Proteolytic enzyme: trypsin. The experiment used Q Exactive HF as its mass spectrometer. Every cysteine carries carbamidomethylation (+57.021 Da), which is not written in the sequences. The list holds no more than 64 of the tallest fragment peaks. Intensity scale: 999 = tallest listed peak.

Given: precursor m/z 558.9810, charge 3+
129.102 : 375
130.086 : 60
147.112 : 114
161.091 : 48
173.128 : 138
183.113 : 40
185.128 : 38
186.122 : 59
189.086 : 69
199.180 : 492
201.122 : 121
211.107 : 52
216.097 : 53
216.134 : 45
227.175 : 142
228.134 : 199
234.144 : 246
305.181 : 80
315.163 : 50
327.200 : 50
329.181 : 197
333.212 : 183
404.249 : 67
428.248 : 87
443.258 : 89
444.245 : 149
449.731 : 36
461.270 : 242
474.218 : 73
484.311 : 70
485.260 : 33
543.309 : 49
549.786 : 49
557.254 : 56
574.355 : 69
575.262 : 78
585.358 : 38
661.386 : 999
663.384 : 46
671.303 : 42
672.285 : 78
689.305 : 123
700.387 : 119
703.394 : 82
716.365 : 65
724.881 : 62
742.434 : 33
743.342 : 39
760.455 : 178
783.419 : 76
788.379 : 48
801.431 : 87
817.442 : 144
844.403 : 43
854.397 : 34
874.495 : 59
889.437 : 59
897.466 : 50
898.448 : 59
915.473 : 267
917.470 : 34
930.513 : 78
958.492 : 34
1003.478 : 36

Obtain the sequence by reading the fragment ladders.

The precursor at m/z 558.9810 with charge 3+ has a neutral mass of 1673.921 Da.

The y series is read from the C-terminus and starts from water plus a proton (19.018):
y1 147.112: +128.094 = K
y2 234.144: +87.032 = S
y3 333.212: +99.068 = V
y4 461.270: +128.058 = Q
y6 661.386: +200.116 = a gap that may be L/I + S, or T + V (this step gives no order)
y7 760.455: +99.069 = V
y8 874.495: +114.040 = N
From the last y ion to the intact peptide (MH+): 800.43 = an unread stretch

Reading from the N-terminal end, the b series starts at a proton (1.007):
b2 227.175: +226.168 = tentatively L/I + L/I
b4 484.311: +257.136 = a gap that may be A + W, or E + K, or R + T (this step gives no order)
b5 585.358: +101.047 = T
b6 700.387: +115.029 = D
b7 801.431: +101.044 = T
b8 915.473: +114.042 = N

Combined: [226.168][257.136]TDTNV[200.116]QVSK. These steps give only the mass of each gap.

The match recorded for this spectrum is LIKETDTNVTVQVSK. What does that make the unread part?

226.168 = LI (calculated 226.168)
257.136 = KE (calculated 257.138)
200.116 = TV (calculated 200.116)
Its calculated mass is 1673.920 Da, and the precursor gives 1673.921.

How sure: 0.99
Fragment assignments: 129.102: y1-H2O, 130.086: y1-NH3, 147.112: y1, 173.128: int(VT-CO), 183.113: int(VT-H2O), 199.180: a2, 201.122: int(VT), 216.097: int(TN), 216.134: y2-H2O, 227.175: b2, 228.134: int(VQ), 234.144: y2, 315.163: int(TNV), 327.200: int(VQV), 329.181: int(TVQ), 333.212: y3, 428.248: int(VTVQ), 443.258: y4-H2O, 444.245: y4-NH3, 449.731: b8-NH3^2, 461.270: y4, 474.218: int(KETD), 484.311: b4, 543.309: y5-NH3, 549.786: b10-NH3^2, 585.358: b5, 661.386: y6, 700.387: b6, 716.365: y13-NH3^2, 724.881: y13^2, 760.455: y7, 783.419: b7-H2O, 801.431: b7, 874.495: y8, 897.466: b8-H2O, 898.448: b8-NH3, 915.473: b8
Likely interfering peptide: TSLNEAVVTGK [z=2] - 189.086: b2, 305.181: y3, 404.249: y4, 574.355: y6, 703.394: y7, 817.442: y8